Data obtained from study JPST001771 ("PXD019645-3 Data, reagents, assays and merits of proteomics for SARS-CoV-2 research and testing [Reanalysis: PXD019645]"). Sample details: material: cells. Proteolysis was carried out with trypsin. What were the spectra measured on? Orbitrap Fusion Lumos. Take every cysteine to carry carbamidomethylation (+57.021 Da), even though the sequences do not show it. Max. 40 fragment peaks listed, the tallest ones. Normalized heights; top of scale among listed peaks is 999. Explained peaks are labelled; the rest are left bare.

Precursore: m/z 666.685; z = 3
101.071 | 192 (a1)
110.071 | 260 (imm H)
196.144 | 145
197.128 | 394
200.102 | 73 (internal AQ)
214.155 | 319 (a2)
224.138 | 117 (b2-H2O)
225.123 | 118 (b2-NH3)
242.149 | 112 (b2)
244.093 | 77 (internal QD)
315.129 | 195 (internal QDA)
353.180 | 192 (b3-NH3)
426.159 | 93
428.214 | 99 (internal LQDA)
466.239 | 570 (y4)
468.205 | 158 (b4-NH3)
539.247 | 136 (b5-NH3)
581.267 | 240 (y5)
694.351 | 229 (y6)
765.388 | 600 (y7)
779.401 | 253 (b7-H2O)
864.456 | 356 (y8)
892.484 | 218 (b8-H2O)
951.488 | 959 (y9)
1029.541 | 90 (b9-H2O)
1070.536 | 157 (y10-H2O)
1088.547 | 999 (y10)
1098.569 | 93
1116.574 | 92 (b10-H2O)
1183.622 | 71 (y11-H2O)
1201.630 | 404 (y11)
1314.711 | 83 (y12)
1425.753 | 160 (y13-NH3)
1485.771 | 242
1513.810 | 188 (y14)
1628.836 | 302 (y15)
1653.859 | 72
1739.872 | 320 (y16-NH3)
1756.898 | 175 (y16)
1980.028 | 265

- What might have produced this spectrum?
  QLQDAQILHSVAIDSGFR [confident, 99%]

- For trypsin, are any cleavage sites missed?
  No missed cleavages.

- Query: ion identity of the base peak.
  The peak at m/z 1088.547 comes from y10, that is, the last 10 residues (HSVAIDSGFR), charge 1+.

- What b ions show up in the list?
  b2.